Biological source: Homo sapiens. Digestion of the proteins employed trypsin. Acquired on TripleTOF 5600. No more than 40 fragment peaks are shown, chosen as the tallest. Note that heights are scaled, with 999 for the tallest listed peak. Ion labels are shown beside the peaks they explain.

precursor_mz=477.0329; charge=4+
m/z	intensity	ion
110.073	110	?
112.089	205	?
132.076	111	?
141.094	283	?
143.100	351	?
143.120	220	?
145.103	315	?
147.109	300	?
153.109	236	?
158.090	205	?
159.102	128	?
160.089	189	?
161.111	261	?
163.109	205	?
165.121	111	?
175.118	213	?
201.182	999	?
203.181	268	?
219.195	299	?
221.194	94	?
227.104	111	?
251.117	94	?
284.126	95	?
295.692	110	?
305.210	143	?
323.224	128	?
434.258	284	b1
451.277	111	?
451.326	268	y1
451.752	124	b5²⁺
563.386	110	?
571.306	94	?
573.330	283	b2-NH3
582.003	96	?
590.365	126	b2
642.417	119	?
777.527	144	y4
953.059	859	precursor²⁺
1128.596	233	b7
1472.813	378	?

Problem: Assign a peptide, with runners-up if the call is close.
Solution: [iTRAQ8plex]-ERPSQPEGLRK[iTRAQ8plex] (99%)

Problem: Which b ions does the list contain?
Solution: b1, b2, b5 and b7.

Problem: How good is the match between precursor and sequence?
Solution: Using the theoretical m/z of 477.0336, one obtains an error of -1.5 ppm.

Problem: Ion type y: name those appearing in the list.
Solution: y1 and y4.

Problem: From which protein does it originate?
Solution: Eukaryotic translation initiation factor 4 gamma 1 (EIF4G1, Q04637), residues 1196 to 1206.